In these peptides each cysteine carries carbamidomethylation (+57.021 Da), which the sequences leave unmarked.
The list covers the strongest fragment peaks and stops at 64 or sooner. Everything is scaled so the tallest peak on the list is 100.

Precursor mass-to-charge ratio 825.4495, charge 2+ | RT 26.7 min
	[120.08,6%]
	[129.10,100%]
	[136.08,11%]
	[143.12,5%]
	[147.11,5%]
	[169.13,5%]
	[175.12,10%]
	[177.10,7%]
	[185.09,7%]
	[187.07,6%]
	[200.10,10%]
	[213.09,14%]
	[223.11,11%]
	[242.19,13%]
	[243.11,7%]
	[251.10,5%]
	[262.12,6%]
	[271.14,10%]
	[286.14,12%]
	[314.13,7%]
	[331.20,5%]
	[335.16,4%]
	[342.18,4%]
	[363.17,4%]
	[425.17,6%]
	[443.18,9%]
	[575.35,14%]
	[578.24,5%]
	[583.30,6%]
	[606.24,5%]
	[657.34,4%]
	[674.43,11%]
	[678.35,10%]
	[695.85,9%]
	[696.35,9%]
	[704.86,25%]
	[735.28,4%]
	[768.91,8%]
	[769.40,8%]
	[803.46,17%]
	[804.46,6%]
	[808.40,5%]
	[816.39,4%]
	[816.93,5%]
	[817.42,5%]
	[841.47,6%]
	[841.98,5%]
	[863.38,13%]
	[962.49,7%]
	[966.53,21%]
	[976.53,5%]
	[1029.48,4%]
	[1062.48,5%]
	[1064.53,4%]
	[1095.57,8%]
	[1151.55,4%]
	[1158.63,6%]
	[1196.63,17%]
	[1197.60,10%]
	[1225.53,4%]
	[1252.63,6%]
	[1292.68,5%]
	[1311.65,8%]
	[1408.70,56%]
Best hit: LKPDTEYEVSLISR (confident, 99%)
Molecular formula: C73H120N18O25
Monoisotopic mass: 1648.8672 Da
Matched intensity: 38%
Bond coverage: 10 of 13
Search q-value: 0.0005
Protein's organism: Homo sapiens
Neutral mass: 1648.884 Da
Residues the ladder does not order: S10-S13
Peak labels: immonium Y at 136.08, y1 at 175.12, b2 at 242.19, y5 at 575.35, PDTEY internal at 606.24, y6 at 674.43, y12-H2O(2+) at 695.85, y12-NH3(2+) at 696.35, y12(2+) at 704.86, y13(2+) at 768.91, y7 at 803.46, precursor-NH3(2+) at 816.93, y8 at 966.53, y9 at 1095.57, y10 at 1196.63, y11 at 1311.65, y12 at 1408.70

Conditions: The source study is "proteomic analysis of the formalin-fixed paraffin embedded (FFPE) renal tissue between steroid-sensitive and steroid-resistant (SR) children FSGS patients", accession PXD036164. The sample originates from Homo sapiens. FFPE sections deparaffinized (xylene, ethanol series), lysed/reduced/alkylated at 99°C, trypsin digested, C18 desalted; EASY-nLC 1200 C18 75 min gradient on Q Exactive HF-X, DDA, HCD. Sample conditions: material: kidney biopsy, formalin-fixed paraffin-embedded; clinical group: focal segmental glomerulosclerosis (children). Cleaved with trypsin. Fragmentation mode: HCD.